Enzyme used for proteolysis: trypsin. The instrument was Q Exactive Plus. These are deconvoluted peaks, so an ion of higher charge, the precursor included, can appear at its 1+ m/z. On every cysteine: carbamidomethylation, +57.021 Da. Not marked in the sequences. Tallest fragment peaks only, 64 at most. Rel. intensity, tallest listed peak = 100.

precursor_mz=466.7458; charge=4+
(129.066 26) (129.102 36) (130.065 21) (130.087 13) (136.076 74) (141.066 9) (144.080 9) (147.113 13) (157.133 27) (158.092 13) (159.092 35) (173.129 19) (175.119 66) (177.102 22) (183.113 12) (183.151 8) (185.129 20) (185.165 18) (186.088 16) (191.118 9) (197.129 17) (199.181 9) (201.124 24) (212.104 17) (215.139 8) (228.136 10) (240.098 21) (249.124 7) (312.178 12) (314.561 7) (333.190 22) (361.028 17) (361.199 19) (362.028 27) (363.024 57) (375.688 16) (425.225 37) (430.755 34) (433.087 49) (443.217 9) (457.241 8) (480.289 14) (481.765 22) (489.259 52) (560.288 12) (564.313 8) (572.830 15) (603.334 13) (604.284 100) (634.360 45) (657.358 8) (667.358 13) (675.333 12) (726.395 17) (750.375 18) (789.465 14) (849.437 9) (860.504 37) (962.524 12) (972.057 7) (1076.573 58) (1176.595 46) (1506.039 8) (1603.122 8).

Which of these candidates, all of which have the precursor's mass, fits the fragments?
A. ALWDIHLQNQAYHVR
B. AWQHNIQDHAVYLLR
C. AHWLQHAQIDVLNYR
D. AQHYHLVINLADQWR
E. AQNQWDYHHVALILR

AQHYHLVINLADQWR, listed as D.

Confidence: firm
Peak labels: imm(Y) = 136.076; y1-NH3 = 158.092; imm(W) = 159.092; y1 = 175.119; y2 = 361.199; b6^2+ = 375.688; b7^2+ = 425.225; y7-NH3^2+ = 443.217; b8^2+ = 481.765; y3 = 489.259; y4 = 604.284; b6 = 750.375; b7 = 849.437; b8 = 962.524; b9 = 1076.573